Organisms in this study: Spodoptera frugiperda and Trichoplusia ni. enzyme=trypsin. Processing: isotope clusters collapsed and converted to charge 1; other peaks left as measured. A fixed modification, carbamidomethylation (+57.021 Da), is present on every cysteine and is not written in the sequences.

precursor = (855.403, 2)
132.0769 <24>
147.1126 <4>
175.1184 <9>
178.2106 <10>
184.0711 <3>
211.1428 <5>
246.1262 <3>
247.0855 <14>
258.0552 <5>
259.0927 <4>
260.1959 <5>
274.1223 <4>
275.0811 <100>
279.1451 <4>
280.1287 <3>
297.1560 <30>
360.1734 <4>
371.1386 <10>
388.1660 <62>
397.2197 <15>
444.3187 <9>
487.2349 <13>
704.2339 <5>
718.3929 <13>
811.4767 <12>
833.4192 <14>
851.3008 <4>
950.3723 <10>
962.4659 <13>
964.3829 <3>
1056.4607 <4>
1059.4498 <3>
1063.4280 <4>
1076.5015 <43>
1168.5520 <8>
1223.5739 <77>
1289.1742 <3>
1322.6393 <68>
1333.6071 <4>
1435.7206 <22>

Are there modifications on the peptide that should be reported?
Nope.

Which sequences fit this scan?
NCIVFNEDCNALLK
Match confidence: 0.99
Next best: none found

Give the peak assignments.
m/z 147.1126: y1
m/z 260.1959: y2
m/z 444.3187: y4
m/z 718.3929: y6
m/z 833.4192: y7
m/z 962.4659: y8
m/z 1076.5015: y9
m/z 1223.5739: y10
m/z 1322.6393: y11
m/z 1435.7206: y12
m/z 275.0811: b2
m/z 388.1660: b3
m/z 487.2349: b4
m/z 258.0552: b2-NH3
m/z 371.1386: b3-NH3
m/z 247.0855: a2
m/z 360.1734: a3
m/z 246.1262: CI-CO internal
m/z 274.1223: CI internal

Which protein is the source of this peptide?
DNA (cytosine-5)-methyltransferase (LOC113507949, A0A7E5X2L6, Trichoplusia ni), residues 1022 to 1035 (not unique: other genes encoding it, 1).

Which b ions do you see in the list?
b2, b3 and b4.